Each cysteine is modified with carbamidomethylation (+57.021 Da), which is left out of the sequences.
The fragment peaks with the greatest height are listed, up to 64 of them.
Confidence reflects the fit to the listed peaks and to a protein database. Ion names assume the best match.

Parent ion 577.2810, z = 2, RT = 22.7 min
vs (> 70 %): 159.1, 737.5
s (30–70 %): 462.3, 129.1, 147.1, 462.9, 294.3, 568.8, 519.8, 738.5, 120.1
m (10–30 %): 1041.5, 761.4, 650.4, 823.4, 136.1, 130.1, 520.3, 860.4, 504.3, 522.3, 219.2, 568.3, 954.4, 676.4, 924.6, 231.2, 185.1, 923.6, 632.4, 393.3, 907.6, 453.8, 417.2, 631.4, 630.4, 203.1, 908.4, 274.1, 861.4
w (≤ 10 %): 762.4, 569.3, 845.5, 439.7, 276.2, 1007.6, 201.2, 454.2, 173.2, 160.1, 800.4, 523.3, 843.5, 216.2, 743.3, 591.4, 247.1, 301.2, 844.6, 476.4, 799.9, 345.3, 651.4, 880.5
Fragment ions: 147.1 (y1) | 294.3 (y2) | 393.3 (y3) | 522.3 (y4) | 650.4 (y5) | 737.5 (y6) | 923.6 (y7) | 462.3 (y7 2+) | 519.8 (y8 2+) | 231.2 (b2) | 417.2 (b3) | 761.4 (b6) | 860.4 (b7) | 1007.6 (b8) | 129.1 (y1-H2O) | 276.2 (y2-H2O) | 743.3 (b6-H2O) | 843.5 (b7-NH3) | 203.1 (a2) | 504.3 (b4 or y4-H2O) | 632.4 (y5-H2O or b5) | 568.3 (parent-H2O 2+) | 120.1 (immonium F) | 159.1 (immonium W) | 523.3 (y4 M+1) | 651.4 (y5 M+1) | 738.5 (y6 M+1) | 762.4 (b6 M+1) | 861.4 (b7 M+1)
Best hit: DDWSKEVFK
Reliability: 99%
Mods: none; Formula: C53H76N12O17; Calculated mass: 1152.5451 Da; Share of listed intensity explained: 60%; Backbone bonds with an ion: 8 of 8; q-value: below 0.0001; Species: Nitrosopumilus maritimus

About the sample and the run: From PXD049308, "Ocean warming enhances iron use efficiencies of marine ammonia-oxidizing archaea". This sample is of Nitrosopumilus maritimus SCM1 origin. Sample details: strain: SCM1; material: whole cells; medium: trace metal clean medium with 1 mM ammonia. Peptides were produced with trypsin as the protease. Acquisition was done on Orbitrap Fusion. Fragments were measured at unit resolution, so match them within 0.5 m/z.